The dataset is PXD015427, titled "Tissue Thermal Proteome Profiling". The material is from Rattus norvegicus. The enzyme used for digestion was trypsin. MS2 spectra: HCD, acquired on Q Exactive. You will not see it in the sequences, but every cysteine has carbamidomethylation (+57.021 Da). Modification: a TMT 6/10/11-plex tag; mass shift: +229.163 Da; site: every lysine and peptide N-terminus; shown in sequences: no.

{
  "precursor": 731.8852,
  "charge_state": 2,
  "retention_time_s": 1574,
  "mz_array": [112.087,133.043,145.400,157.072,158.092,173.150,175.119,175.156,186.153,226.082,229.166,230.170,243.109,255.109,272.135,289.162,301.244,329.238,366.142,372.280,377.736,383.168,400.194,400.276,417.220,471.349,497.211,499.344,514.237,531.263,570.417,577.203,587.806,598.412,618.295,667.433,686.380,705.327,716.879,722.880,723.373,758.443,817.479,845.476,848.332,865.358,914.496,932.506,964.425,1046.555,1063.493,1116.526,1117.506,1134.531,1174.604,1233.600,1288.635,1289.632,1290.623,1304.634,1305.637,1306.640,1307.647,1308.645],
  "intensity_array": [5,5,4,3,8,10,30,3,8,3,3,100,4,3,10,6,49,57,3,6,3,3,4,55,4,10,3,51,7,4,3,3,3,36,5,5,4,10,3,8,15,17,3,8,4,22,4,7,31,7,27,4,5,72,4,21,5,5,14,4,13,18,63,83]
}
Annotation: whole tag = 230.170; y10+ = 1134.531; b1+ = 329.238; b2+ = 400.276; b3+ = 499.344; a1+ = 301.244; b4+ = 598.412; y8+ = 964.425; y1+ = 175.119; y9+ = 1063.493; y7+ = 865.358; b5+ = 758.443; precursor-NH3++ = 723.373; y6+ = 705.327; a3+ = 471.349; y2-NH3+ = 272.135; b6+ = 845.476; y1-NH3+ = 158.092; precursor-H2O++ = 722.880; b7+ = 932.506; y4-NH3+ = 514.237; b8+ = 1046.555; a2+ = 372.280; y2+ = 289.162; imm. R-NH3 = 112.087; y10-NH3+ = 1117.506; y5+ = 618.295; imm. C(cam) = 133.043; b7-H2O+ = 914.496; b9+ = 1174.604; y3+ = 417.220; NQ internal = 243.109; y3-NH3+ = 400.194; y10-H2O+ = 1116.526; y4+ = 531.263; y7-NH3+ = 848.332; a4+ = 570.417; a6+ = 817.479
Candidates:
1) VAVVCSSNQNR, 99%
Mods: only the fixed ones
Formula: C56[13C]4H104N19[15N]O20S
Calculated monoisotopic mass: 1461.7561 Da
Intensity explained: 71%
Species: Rattus norvegicus
Order not shown by the fragments: none